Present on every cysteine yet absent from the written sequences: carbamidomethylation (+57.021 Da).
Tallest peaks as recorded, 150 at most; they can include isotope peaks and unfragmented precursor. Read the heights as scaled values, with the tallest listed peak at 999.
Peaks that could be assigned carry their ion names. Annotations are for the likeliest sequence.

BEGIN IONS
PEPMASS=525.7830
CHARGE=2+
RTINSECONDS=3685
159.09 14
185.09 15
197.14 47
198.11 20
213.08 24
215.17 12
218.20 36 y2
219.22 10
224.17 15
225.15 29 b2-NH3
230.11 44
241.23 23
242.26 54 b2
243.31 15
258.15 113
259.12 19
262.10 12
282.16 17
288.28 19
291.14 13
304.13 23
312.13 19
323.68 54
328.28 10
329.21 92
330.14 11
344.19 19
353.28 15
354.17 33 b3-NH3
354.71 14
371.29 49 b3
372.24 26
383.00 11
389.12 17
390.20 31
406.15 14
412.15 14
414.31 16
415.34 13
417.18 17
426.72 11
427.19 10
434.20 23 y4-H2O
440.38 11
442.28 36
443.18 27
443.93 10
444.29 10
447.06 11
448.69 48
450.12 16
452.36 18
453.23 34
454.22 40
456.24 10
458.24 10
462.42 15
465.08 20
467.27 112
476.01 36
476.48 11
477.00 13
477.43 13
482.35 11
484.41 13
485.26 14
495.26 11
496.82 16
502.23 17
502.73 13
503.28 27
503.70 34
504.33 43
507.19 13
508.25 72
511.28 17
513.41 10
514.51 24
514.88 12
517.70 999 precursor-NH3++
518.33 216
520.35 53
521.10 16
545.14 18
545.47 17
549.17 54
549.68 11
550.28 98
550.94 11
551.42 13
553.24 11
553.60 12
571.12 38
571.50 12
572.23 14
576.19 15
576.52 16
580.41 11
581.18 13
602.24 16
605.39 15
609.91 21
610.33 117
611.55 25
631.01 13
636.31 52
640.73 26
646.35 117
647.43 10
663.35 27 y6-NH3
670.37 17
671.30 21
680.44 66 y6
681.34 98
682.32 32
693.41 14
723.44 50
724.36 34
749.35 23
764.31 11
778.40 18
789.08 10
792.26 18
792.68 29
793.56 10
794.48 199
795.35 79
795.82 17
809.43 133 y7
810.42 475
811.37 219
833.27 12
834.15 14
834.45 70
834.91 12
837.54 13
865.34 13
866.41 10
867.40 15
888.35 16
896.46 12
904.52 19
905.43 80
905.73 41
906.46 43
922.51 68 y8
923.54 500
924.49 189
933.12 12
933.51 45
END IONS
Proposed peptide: KIEMPSFAK
Conf.: 0.99
PTMs: none; Mass error: -6.2 ppm; Explained intensity: 22%; Cleavages seen: 4 of 8; Protein: Uncharacterized protein (AB1Y20_002362, A0AB34JAW7); Location: 22-30; Order taken from the database: M4-F7, A8-K9

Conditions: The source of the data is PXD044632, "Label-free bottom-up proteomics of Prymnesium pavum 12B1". Species sampled: Prymnesium parvum. Recorded for this sample: strain: 12B1; material: lyophilized cell pellet; extract: tryptic peptides (urea/SDS lysate). Digestion: trypsin. These are CID spectra acquired on Orbitrap Fusion. Fragment m/z values are accurate only to about 0.5.